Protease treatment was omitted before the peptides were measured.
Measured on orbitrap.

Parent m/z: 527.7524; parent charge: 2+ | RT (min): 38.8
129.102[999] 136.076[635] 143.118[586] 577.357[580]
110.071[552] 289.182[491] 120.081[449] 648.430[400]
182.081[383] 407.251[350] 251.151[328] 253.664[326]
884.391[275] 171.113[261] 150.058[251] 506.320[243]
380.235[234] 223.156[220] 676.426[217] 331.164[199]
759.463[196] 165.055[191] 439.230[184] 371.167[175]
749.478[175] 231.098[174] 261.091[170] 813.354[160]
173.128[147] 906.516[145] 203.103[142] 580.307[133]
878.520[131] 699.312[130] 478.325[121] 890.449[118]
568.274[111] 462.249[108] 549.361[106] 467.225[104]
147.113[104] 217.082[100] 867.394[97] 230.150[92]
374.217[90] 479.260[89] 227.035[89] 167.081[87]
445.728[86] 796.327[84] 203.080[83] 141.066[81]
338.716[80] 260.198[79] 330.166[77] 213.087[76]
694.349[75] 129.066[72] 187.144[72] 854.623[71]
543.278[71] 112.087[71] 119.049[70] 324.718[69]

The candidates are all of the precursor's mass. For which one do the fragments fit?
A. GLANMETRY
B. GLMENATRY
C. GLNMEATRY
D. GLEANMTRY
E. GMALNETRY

Final answer: A, GLANMETRY. Matching the b and y ions to the spectrum gives 7 for A, 4 for B, 4 for C, 4 for D and 3 for E.

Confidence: 99%
Interpreted peaks:
112.09	Imm-R-NH3
136.08	Imm-Y
143.12	a2
171.11	b2
182.08	y1
439.23	y3
568.27	y4
699.31	y5
796.33	y6-NH3
813.35	y6
884.39	y7